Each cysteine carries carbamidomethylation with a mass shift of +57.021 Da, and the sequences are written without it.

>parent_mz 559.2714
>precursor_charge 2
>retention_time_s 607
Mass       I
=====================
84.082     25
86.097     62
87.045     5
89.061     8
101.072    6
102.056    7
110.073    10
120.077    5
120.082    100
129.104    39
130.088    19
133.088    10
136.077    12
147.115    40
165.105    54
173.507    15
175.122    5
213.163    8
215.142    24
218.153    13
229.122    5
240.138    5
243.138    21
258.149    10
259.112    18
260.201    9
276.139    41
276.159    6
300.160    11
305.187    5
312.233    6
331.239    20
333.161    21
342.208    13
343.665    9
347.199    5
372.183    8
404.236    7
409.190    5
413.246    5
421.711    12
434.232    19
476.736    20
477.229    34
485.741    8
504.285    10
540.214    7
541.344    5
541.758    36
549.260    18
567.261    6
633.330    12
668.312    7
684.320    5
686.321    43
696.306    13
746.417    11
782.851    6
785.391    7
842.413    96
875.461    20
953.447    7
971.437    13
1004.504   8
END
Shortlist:
* FQGVHDSAEK	99%
Elemental formula: C48H72N14O17; Calculated mass: 1116.5200 Da; Mass error: +7.4 ppm; Explained intensity: 58%; Precursor neutral mass: 1116.528 Da
Assigned peaks:
  147.12 y1
  276.16 y2
  347.20 y3
  434.23 y4
  549.26 y5
  686.32 y6
  343.67 y6(2+)
  785.39 y7
  842.41 y8
  421.71 y8(2+)
  485.74 y9(2+)
  276.14 b2
  333.16 b3
  684.32 b6
  971.44 b9
  129.10 y1-18
  130.09 y1-17
  258.15 y2-18
  668.31 y6-18
  953.45 y9-17
  476.74 y9-18(2+)
  477.23 y9-17(2+)
  259.11 b2-17
  409.19 int. GVHD
  84.08 imm K-17
  101.07 imm Q
  102.06 imm E
  110.07 imm H
  120.08 imm F

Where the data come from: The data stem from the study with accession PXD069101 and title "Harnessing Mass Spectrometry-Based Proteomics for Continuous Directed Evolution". The sample analysed here came from Saccharomyces cerevisiae. Sample details: method: nano C18 LC, Orbitrap Fusion DDA, label-free. The protease here was trypsin. These are HCD spectra.